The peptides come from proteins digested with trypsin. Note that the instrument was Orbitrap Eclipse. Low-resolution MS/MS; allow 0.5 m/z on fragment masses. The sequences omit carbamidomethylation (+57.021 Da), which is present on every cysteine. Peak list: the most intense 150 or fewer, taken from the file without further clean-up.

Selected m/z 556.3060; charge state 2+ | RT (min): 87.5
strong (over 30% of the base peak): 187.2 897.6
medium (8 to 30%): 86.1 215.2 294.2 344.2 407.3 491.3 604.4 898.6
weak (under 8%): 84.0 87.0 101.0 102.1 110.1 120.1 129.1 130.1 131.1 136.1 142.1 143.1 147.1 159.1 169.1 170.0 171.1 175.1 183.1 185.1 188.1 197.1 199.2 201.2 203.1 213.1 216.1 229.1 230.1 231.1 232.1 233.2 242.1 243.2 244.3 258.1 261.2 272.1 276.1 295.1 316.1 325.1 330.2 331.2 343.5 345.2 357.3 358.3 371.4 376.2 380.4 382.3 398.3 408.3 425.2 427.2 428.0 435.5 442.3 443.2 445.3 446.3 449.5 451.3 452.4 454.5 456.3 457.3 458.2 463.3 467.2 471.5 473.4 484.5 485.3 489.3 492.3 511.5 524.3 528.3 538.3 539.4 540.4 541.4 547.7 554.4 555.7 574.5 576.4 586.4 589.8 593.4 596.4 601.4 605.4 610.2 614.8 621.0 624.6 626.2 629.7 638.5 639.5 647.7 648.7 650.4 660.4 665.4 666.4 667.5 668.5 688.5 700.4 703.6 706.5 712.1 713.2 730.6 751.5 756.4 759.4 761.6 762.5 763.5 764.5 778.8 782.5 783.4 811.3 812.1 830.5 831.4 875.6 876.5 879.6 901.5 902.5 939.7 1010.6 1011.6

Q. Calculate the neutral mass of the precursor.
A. By the relation M = (m/z − 1.00728) × 2, M is 1110.597 Da.

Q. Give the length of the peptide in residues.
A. The peptide is 9 residues long.

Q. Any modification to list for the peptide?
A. The answer is no.

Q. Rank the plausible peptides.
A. TIDDLFIFK, very high, 99%

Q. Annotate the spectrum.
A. 187.2 a2, 897.6 y7, 898.6 y7 isotope, 86.1 immonium L/I, 294.2 y2, 215.2 b2, 407.3 y3, 667.5 y5, 782.5 y6, 129.1 y1-H2O, 120.1 immonium F, 147.1 y1, 783.4 y6 isotope, 408.3 y3 isotope, 668.5 y5 isotope, 445.3 b4, 197.1 b2-H2O, 1010.6 y8

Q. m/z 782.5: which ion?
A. The peak at m/z 782.5 is assigned to y6, which represents the last 6 residues (DLFIFK), charge 1+.